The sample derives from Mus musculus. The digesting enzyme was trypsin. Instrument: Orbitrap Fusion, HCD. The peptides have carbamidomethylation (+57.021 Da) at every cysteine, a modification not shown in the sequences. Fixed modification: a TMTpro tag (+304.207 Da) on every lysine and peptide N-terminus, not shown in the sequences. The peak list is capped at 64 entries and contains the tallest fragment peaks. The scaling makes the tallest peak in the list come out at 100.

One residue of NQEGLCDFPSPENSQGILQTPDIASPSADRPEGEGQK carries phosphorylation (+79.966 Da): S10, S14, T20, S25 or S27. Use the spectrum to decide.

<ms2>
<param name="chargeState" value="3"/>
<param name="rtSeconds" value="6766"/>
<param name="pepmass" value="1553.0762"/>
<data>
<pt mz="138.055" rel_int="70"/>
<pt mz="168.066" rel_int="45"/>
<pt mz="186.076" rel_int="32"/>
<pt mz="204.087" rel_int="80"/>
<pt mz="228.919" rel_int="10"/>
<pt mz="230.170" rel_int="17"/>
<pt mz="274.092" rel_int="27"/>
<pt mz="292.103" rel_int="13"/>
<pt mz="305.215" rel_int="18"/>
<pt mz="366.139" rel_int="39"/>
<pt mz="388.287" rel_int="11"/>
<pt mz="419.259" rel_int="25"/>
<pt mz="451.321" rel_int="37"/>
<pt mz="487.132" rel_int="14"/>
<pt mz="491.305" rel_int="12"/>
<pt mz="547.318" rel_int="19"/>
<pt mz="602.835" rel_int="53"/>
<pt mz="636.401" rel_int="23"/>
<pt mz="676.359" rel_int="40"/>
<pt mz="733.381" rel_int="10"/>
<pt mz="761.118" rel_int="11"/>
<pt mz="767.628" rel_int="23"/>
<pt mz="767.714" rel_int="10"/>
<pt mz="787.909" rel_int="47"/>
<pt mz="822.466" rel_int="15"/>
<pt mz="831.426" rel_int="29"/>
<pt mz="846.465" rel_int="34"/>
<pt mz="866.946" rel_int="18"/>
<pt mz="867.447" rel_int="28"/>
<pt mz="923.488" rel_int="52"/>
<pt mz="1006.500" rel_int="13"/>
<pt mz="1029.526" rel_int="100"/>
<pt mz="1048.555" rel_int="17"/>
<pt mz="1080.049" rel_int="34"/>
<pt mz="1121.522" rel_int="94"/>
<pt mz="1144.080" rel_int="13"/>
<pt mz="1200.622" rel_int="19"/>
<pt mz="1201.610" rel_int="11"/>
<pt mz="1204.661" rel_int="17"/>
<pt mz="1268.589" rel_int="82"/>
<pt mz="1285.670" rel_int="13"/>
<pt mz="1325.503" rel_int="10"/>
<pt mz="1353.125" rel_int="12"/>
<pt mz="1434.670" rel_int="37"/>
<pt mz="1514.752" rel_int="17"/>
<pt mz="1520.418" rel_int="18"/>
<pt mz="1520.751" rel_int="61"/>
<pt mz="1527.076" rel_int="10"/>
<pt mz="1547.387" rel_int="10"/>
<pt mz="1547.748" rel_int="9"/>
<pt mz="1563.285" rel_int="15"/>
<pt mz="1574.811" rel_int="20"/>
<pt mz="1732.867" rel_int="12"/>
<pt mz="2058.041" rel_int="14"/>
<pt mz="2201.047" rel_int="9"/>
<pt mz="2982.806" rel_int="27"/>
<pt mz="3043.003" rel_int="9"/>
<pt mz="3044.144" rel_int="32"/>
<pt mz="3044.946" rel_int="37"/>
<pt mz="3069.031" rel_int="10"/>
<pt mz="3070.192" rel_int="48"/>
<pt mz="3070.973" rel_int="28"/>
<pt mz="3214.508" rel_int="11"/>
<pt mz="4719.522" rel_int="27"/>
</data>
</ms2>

ion(s): y26 2+ at 1514.752 and y27 2+ at 1563.285 | fits: S10 | does not fit: S14. y18 2+ at 1080.049, y20 2+ at 1200.622 and y26 2+ at 1514.752: consistent with S10, not with T20. Modification at S10 explains y15 2+ at 923.488, y17 2+ at 1029.526 and y18 2+ at 1080.049; modification at S25 does not. The residue carrying it is S10: NQEGLCDFPS(ph)PENSQGILQTPDIASPSADRPEGEGQK.

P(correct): 98%
Fragment matches: 305.215 -> whole tag, 419.259 -> b1, 451.321 -> y1, 547.318 -> b2, 602.835 -> y8 2+, 636.401 -> y3, 676.359 -> b3, 733.381 -> b4, 787.909 -> y12 2+, 822.466 -> y5, 831.426 -> y13 2+, 846.465 -> b5, 866.946 -> y14 2+, 867.447 -> y14 2+ isotope, 923.488 -> y15 2+, 1006.500 -> b6, 1029.526 -> y17 2+, 1048.555 -> y7, 1080.049 -> y18 2+, 1121.522 -> b7, 1144.080 -> y19 2+, 1200.622 -> y20 2+, 1204.661 -> y8, 1268.589 -> b8, 1285.670 -> y22 2+, 1434.670 -> b10-H3PO4, 1514.752 -> y26 2+, 1520.418 -> prec-H3PO4 3+, 1520.751 -> prec-H3PO4 3+ isotope, 1547.387 -> prec-NH3 3+, 1563.285 -> y27 2+, 1574.811 -> y12, 1732.867 -> y14, 2058.041 -> y17